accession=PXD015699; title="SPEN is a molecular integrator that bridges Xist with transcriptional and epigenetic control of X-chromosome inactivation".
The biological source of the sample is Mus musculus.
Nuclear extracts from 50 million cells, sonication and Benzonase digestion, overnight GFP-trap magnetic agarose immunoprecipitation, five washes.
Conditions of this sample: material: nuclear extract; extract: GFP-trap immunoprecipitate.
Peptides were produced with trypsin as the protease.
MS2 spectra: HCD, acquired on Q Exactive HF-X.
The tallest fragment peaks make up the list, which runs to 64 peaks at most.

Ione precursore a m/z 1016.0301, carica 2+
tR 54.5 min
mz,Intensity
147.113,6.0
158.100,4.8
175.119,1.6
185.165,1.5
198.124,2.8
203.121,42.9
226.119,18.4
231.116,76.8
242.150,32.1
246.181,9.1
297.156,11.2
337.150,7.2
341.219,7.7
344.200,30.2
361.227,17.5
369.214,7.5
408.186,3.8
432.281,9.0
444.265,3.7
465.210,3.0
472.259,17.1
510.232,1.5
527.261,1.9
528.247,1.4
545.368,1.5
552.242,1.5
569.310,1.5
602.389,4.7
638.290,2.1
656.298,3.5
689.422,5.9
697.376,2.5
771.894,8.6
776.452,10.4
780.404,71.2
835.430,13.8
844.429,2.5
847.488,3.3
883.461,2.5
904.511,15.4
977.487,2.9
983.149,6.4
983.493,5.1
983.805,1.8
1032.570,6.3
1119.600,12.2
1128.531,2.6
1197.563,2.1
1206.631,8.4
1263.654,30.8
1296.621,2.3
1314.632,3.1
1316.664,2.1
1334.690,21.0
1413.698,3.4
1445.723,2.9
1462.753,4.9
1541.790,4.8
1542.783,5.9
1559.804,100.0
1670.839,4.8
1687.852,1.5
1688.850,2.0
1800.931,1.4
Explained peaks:
y1 +K 147.113
y2 +V 246.181
y4 +SV 432.281
y5 +L 545.368
y6 +G 602.389
y7 +S 689.422
y8 +S 776.452
y9 +A 847.488
y10 +G 904.511
y11 +Q 1032.570
y12 +S 1119.600
y13 +S 1206.631
y14 +G 1263.654
y15 +A 1334.690
y16 +Q 1462.753
y17 +P 1559.804
y17++ 780.404
y18 +Q 1687.852
y18++ 844.429
y19 +L 1800.931
b2 +MV 231.116
b3 +L 344.200
b4 +Q 472.259
b5 +P 569.310
b6 +Q 697.376
y16-NH3 1445.723
y17-H2O 1541.790
y17-NH3 1542.783
y17-NH3++ 771.894
y18-NH3 1670.839
y18-H2O++ 835.430
a2 203.121
a4 444.265
internal QP-CO 198.124
internal QP 226.119
internal LQ 242.150
internal PQA 297.156
internal VLQ 341.219
y18 M+1 1688.850
Peptide call: MVLQPQAGSSQGASSGLSVVK
Assignment confidence: high
Not ruled out: none close
Modifications: none
Theoretical neutral mass: 2030.0466 Da
Share of listed intensity explained: 87%
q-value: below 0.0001
Protein match: Chromodomain-helicase-DNA-binding protein 8 (Chd8, Q09XV5)
Measured neutral mass: 2030.046 Da
Stretches of unproven order: M1-V2, S18-V19